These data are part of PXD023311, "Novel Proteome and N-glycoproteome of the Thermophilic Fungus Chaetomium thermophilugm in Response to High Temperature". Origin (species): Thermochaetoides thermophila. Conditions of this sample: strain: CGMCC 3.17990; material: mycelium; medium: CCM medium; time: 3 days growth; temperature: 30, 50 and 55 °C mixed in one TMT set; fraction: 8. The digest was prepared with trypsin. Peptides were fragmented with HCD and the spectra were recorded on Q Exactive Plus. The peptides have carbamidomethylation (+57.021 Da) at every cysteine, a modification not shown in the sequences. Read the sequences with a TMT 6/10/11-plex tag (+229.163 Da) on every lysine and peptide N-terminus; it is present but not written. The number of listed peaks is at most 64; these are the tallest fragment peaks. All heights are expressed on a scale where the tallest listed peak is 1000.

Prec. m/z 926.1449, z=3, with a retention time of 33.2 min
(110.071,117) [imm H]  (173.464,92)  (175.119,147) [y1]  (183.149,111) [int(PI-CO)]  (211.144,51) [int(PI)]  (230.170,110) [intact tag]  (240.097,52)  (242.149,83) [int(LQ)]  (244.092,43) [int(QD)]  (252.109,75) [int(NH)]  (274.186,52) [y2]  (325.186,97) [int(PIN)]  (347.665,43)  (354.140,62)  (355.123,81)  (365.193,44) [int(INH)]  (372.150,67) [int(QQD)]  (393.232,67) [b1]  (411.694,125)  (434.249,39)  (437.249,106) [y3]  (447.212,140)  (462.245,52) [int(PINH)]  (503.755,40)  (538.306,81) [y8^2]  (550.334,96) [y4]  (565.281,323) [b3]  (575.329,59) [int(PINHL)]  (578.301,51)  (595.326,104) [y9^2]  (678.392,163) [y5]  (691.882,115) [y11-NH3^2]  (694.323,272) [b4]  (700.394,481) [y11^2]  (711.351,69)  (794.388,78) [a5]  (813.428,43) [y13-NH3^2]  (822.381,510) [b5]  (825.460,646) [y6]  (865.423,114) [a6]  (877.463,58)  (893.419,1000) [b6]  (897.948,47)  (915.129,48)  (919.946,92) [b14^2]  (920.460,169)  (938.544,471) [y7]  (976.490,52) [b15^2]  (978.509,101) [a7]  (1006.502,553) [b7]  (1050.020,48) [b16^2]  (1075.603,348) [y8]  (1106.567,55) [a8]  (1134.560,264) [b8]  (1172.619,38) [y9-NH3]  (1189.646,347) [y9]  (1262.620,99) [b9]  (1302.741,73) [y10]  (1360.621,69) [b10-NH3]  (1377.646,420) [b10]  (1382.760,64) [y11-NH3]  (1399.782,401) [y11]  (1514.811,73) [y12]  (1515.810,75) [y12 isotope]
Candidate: YGDEQALQQDPINHLFQLYVR
Posterior probability: 0.99
Other candidates: none found
Modified residues: only the fixed ones
Elemental formula: C123[13C]4H191N32[15N]O37
Calculated monoisotopic mass: 2775.4183 Da
Matched intensity: 89%
Bonds covered: 19 of 20
Protein: arginine--tRNA ligase (CTHT_0039930, G0S8Q1)
Position in protein: 221-241
Organism: Chaetomium thermophilum
Observed mass: 2775.413 Da
Residues the ladder does not order: G2-D3